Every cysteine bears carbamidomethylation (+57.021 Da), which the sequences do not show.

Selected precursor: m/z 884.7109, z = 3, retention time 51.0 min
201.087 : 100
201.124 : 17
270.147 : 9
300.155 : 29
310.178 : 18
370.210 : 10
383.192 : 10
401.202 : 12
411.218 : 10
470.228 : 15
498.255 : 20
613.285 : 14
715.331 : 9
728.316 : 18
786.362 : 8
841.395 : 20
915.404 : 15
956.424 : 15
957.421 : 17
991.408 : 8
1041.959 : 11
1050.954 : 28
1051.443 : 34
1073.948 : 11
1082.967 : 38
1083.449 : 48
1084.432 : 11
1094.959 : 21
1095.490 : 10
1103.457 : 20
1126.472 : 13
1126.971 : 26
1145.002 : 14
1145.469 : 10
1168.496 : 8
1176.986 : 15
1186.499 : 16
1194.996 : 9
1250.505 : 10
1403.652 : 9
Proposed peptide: AEVTSPSGKTEDAEM(+15.99)M(+15.99)DLDDSTYK
Match confidence: very high
Alternative assignments: none
Modified residues: oxidation on M15 and oxidation on M16
Chemical formula: C107H170N26O48S2
Error: +0.2 ppm
Matched intensity: 69%
Bonds covered: 13 of 23
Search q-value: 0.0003
Source protein: Calponin-homology (CH) domain-containing protein (RvY_05566-1, A0A1D1UVH0)
Protein positions: 1797-1820
Protein's organism: Ramazzottius varieornatus
Assignments: b2 at 201.087 | VT internal at 201.124 | b3 at 300.155 | y2 at 310.178 | PSGK internal at 370.210 | b4-H2O at 383.192 | b4 at 401.202 | y3 at 411.218 | b5-H2O at 470.228 | y4 at 498.255 | y5 at 613.285 | y6 at 728.316 | y7 at 841.395 | y8 at 956.424 | y8 isotope at 957.421 | y19-CH4SO++ at 1050.954 | y19-H2O++ at 1073.948 | y19++ at 1082.967 | y9 at 1103.457 | y20++ at 1126.472 | y20++ isotope at 1126.971 | y21-NH3++ at 1168.496 | y21++ at 1176.986 | y10-CH4SO at 1186.499 | y10 at 1250.505

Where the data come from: Species listed for the study: Ramazzottius varieornatus and Hypsibius exemplaris. The sample: material: storage cells; treatment: starved 48 h. Enzyme: trypsin. Run on Orbitrap Exploris 480, fragmented with HCD.